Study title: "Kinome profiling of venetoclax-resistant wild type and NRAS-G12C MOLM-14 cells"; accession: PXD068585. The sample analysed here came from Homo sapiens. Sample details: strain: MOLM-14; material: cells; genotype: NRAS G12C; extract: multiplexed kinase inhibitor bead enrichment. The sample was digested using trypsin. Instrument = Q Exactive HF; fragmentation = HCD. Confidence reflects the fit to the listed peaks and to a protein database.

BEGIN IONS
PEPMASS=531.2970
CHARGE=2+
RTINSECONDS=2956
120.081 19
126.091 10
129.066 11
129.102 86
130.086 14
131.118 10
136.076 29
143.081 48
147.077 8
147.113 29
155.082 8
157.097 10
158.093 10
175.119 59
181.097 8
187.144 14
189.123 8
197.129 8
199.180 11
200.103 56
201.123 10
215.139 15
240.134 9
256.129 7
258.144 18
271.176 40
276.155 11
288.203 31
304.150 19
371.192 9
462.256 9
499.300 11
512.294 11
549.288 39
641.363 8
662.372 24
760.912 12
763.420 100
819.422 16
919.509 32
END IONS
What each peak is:
147.113: y1 +K
276.155: y2 +E
462.256: y4 +SV
549.288: y5 +S
662.372: y6 +I
763.420: y7 +T
919.509: y9 +GV
143.081: b2 +AA
200.103: b3 +G
129.102: y1-H2O
130.086: y1-NH3
258.144: y2-H2O
129.066: internal AG
157.097: internal GV
187.144: internal TI-CO
197.129: internal TI-H2O
201.123: internal VT
215.139: internal TI
Call: AAGVTISSVEK
Confidence: confident
Modified residues: none; Elemental formula: C45H80N12O17; Monoisotopic mass: 1060.5764 Da; Mass error: +2.8 ppm; Bond coverage: 8 of 10; Protein: Pyrroline-5-carboxylate reductase 2 (PYCR2, Q96C36); Taxon: Homo sapiens; Order not fixed by the main ion series: S8-V9